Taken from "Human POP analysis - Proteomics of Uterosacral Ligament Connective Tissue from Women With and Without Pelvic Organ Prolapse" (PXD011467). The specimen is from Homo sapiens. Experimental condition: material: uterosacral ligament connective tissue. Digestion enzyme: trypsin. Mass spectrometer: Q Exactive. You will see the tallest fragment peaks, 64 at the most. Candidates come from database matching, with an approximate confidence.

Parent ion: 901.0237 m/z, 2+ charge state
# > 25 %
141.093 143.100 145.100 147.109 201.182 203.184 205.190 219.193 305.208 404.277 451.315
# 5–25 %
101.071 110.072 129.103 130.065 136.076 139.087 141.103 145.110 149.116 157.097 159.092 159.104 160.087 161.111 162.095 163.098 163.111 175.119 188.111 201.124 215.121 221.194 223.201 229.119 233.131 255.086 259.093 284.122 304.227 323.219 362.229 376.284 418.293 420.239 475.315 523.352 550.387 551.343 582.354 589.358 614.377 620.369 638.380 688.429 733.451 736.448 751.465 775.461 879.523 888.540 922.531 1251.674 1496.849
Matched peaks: immonium Q 101.071, immonium W 159.092, a1 376.284, b1 404.277, y1 451.315, a2 523.352, y2 550.387, b2 551.343, b3-H2O 620.369, b3 638.380, b4-H2O 733.451, y4 736.448, b4 751.465, b5 879.523, y5 922.531, b8 1251.674
ID: [iTRAQ8plex]-VFSLQWGEVK[iTRAQ8plex]
Confidence: 99%
Mods: an iTRAQ 8-plex tag on the N-terminus and an iTRAQ 8-plex tag on K10
Molecular formula: C71[13C]14H133N19[15N]2O21
Calculated monoisotopic mass: 1800.0395 Da
Precursor error: -3.7 ppm
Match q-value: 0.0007
Source protein: Complement factor I (CFI, P05156)
Taxon: Homo sapiens
Residues whose order the peaks leave open: G7-E8
Probable co-eluting peptide: [iTRAQ8plex]-VANVSLLALYK[iTRAQ8plex], 2+, precursor 900.06. Ions: b2 475.315, b3 589.358, y2 614.377, b4 688.429, b5 775.461, b6 888.540